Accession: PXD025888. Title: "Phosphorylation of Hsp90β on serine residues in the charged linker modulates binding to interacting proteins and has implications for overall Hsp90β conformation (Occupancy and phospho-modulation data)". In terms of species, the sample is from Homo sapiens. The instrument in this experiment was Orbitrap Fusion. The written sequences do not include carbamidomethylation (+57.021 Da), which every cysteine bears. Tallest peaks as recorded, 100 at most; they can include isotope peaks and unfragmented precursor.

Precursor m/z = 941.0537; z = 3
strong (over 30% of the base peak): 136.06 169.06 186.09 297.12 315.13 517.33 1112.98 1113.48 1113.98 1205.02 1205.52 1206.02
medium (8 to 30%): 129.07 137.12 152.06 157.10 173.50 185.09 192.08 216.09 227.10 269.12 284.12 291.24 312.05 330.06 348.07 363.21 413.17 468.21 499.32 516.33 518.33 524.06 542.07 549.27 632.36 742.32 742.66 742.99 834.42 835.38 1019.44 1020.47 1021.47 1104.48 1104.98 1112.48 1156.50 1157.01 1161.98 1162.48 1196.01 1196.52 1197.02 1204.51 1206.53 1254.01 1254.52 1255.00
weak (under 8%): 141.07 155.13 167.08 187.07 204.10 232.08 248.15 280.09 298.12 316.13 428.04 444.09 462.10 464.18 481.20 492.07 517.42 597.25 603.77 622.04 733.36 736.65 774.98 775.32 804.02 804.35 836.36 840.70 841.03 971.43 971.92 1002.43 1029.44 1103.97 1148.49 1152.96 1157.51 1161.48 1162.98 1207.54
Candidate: EGQPSPADEK(+8)GNDS(ph)DGEGESDDPEK(+8)K(+8) - near certain, 98%
Modified residues: a heavy SILAC label on K10, phosphorylation on S14, a heavy SILAC label on K25 and a heavy SILAC label on K26 | Theoretical neutral mass: 2820.1309 Da | Share of listed intensity explained: 62% | Cleavages seen: 9 of 25 | Source protein: Vacuolar protein sorting-associated protein 4B (VPS4B, O75351) | Location: 89-114 | Precursor neutral mass: 2820.139 Da
Fragment annotation:
517.33  y4
297.12  b3-H2O
1205.52  y23-H3PO4²⁺ isotope
186.09  int(GQ)
1113.48  y21-H3PO4²⁺ isotope
1206.02  y23-H3PO4²⁺ 2nd isotope
1112.98  y21-H3PO4²⁺
169.06  b2-H2O
1113.98  y21-H3PO4²⁺ 2nd isotope
1205.02  y23-H3PO4²⁺
315.13  b3
291.24  y2
632.36  y5
157.10  int(PS-CO)
1206.53  y23-H3PO4²⁺ 3rd isotope
137.12  y1-H2O
185.09  int(PS)
363.21  int(PEK(+8))
834.42  y7
518.33  y4 isotope
1254.52  y23²⁺ isotope
284.12  int(PAD)
1156.50  y22-H3PO4²⁺
1161.98  y21²⁺
1157.01  y22-H3PO4²⁺ isotope
1254.01  y23²⁺
1162.48  y21²⁺ isotope
549.27  int(PADEK(+8))
227.10  int(PE)
468.21  int(PSPAD)
1255.00  y23²⁺ 2nd isotope
413.17  int(PADE)
499.32  y4-H2O
971.92  y18-H3PO4²⁺ isotope
971.43  y18-H3PO4²⁺
155.13  y1
1157.51  y22-H3PO4²⁺ 2nd isotope
298.12  b3-H2O isotope
1162.98  y21²⁺ 2nd isotope
187.07  b2
167.08  int(PS-H2O)
481.20  b5-H2O
1152.96  y21-H2O²⁺
603.77  y11²⁺
316.13  b3 isotope
597.25  int(PSPADE)
836.36  y23³⁺